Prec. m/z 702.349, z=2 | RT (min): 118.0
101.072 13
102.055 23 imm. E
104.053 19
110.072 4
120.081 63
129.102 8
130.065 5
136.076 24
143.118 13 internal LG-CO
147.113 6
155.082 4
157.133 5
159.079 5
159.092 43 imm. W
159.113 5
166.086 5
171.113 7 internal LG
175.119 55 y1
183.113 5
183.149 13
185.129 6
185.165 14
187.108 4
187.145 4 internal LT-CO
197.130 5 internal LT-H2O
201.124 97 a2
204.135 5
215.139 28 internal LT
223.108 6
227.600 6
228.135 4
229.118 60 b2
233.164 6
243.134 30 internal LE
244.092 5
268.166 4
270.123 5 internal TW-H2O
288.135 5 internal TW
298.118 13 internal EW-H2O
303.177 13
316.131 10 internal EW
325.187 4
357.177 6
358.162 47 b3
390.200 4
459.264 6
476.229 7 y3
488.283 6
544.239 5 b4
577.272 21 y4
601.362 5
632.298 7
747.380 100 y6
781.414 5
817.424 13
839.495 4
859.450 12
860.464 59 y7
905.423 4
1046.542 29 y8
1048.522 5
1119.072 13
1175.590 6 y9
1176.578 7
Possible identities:
1. DLEWLGLTWDR, probability 0.99
Modifications: none
Intensity explained: 65%
Cleavages seen: 7 of 10
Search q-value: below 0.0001
Protein match: Glutamate--tRNA ligase 1 (gltX1, A1B0F1)
Residues: 59-69
Protein's organism: Paracoccus denitrificans
Measured neutral mass: 1402.683 Da

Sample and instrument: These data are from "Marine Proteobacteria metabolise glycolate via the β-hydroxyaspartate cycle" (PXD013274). The sample derives from Paracoccus denitrificans PD1222. Sample details: strain: PD1222; material: cells; time: mid-exponential phase; extract: SDS lysate, tryptic peptides (SP3). The digest was prepared with trypsin. Acquisition instrument: Q Exactive.